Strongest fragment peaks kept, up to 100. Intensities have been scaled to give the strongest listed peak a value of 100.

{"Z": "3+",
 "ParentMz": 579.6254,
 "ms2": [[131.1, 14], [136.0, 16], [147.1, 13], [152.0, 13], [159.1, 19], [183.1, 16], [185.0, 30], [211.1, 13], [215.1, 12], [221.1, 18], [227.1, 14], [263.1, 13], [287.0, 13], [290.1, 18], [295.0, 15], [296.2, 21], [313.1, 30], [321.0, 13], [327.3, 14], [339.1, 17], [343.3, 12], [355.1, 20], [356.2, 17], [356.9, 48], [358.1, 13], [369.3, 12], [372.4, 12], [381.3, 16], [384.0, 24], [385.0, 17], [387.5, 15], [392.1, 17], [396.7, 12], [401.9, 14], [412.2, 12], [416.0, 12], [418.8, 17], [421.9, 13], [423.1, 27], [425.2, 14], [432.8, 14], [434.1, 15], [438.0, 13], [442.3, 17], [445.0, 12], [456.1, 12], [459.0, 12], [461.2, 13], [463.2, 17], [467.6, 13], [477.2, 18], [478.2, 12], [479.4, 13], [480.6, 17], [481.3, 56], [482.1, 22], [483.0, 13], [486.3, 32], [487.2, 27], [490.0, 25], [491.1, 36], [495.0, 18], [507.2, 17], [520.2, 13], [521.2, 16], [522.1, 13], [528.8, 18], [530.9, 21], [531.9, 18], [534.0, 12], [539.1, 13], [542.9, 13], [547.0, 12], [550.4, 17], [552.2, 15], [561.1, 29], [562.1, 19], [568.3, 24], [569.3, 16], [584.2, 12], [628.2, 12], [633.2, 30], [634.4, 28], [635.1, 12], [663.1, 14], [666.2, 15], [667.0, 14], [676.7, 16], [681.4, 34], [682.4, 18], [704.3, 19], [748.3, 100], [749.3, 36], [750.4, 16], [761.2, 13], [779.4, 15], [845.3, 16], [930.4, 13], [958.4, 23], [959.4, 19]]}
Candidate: RTLDFDPLLSPAS(+79.97)PK (very strong, 98%)
Share of listed intensity explained: 26%
Organism: Mus musculus
Observed mass: 1735.854 Da
Peak labels: [(147.1, "y1 +K"), (482.1, "y4 +AS(+79.97)P"), (666.2, "y6 +SP"), (779.4, "y7 +L"), (486.3, "b4"), (633.2, "b5 +F"), (748.3, "b6 +D"), (423.1, "b7²⁺ +P"), (958.4, "b8 +L"), (227.1, "y2-NH3"), (313.1, "y3-H3PO4"), (481.3, "y5-H3PO4"), (568.3, "y6-H3PO4"), (681.4, "y7-H3PO4"), (682.4, "y7-H3PO4 iso1"), (749.3, "b6 iso1")]

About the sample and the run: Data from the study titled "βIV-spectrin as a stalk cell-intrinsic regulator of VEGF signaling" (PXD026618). The sample was sourced from Mus musculus. Data acquired on Orbitrap Fusion Lumos. The fragment scans are low resolution (about ±0.5 m/z).